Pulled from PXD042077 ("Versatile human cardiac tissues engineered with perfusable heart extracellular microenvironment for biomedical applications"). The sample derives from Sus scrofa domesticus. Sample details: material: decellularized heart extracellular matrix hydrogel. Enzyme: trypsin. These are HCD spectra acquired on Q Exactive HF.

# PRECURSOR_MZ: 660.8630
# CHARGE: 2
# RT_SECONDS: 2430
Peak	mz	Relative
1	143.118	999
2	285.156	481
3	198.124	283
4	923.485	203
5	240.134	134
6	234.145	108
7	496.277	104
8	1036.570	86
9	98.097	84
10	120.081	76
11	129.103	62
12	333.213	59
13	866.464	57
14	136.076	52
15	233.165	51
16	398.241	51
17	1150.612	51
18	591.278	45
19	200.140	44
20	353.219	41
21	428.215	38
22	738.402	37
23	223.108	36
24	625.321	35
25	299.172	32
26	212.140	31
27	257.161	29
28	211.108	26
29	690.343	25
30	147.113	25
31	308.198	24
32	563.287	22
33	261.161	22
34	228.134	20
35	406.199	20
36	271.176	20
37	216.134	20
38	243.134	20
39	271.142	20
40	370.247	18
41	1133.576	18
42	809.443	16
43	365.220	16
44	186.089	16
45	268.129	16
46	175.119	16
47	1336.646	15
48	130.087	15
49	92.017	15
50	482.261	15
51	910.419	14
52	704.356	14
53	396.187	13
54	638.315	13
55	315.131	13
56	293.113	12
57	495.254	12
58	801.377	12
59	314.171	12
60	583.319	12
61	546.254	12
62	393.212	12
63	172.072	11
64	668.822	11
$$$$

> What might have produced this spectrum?
(cam)-INIGGALEYVSK
Est. probability: 0.85

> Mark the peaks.
y1+ +K at 147.113; y2+ +S at 234.145; y3+ +V at 333.213; y4+ +Y at 496.277; y5+ +E at 625.321; y6+ +L at 738.402; y7+ +A at 809.443; y8+ +G at 866.464; y9+ +G at 923.485; y10+ +I at 1036.570; y11+ +N at 1150.612; b2+ +(cam)-IN at 285.156; b3+ +I at 398.241; b6+ +GGA at 583.319; y1-H2O+ at 129.103; y1-NH3+ at 130.087; y2-H2O+ at 216.134; y11-NH3+ at 1133.576; b2-NH3+ at 268.129; b5-NH3+ at 495.254; a1+ at 143.118; a2+ at 257.161; a3+ at 370.247; internal GGA at 186.089; internal NI-CO at 200.140; internal NI at 228.134; internal LE at 243.134; internal EY at 293.113; internal IGGA at 299.172; internal ALE at 314.171; internal LEY at 406.199; imm Y at 136.076

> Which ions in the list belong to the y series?
y1, y2, y3, y4, y5, y6, y7, y8, y9, y10 and y11.

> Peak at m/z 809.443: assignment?
The signal at m/z 809.443 corresponds to y7+, namely the last 7 residues (ALEYVSK), charge 1+.

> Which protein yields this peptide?
Collagen alpha-3(VI) chain (COL6A3, A0A8D0XST9), residues 1309 to 1320; number of other genes with the same peptide: 97.

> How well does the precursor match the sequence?
The mass error is +2.2 ppm, as the calculated m/z is 660.8615.